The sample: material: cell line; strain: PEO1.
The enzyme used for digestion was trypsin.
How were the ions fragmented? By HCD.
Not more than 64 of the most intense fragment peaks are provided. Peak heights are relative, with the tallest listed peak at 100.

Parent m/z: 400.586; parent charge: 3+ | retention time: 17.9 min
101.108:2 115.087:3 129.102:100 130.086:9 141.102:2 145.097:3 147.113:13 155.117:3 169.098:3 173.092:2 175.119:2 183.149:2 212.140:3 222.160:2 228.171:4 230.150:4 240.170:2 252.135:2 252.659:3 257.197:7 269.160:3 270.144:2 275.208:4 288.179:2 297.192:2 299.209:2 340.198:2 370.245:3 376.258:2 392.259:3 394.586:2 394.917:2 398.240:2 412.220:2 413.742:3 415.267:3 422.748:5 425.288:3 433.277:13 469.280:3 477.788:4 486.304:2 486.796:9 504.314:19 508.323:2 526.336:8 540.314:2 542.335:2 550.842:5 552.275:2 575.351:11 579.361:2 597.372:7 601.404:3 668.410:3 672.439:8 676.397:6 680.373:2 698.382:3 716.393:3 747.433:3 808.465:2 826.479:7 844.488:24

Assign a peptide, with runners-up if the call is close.
  VKKPATAAGTKK (firm)

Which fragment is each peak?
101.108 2 immonium K
115.087 3 unknown
129.102 100 y1-H2O
130.086 9 y1-NH3
141.102 2 int(PA-CO)
145.097 3 int(AT-CO)
147.113 13 y1
155.117 3 unknown
169.098 3 int(PA)
173.092 2 int(AT)
175.119 2 unknown
183.149 2 unknown
212.140 3 int(TK-H2O)
222.160 2 unknown
228.171 4 b2
230.150 4 int(TK)
240.170 2 unknown
252.135 2 int(PAT-H2O)
252.659 3 y5++
257.197 7 y2-H2O
269.160 3 unknown
270.144 2 int(PAT)
275.208 4 y2
288.179 2 y6++
297.192 2 int(KPA)
299.209 2 unknown
340.198 2 unknown
370.245 3 unknown
376.258 2 y3
392.259 3 unknown
394.586 2 precursor-H2O+++
394.917 2 precursor-H2O+++ isotope
398.240 2 int(KPAT)
412.220 2 int(PATAA)
413.742 3 y9-H2O++
415.267 3 y4-H2O
422.748 5 y9++
425.288 3 int(KKPA)
433.277 13 y4
469.280 3 unknown
477.788 4 y10-H2O++
486.304 2 y5-H2O
486.796 9 y10++
504.314 19 y5
508.323 2 unknown
526.336 8 unknown
540.314 2 unknown
542.335 2 y11-NH3++
550.842 5 y11++
552.275 2 unknown
575.351 11 y6
579.361 2 unknown
597.372 7 unknown
601.404 3 unknown
668.410 3 unknown
672.439 8 unknown
676.397 6 y7
680.373 2 unknown
698.382 3 unknown
716.393 3 unknown
747.433 3 y8
808.465 2 unknown
826.479 7 y9-H2O
844.488 24 y9

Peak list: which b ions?
b2.

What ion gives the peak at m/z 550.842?
m/z 550.842: y11++, the last 11 residues (KKPATAAGTKK), charge 2+.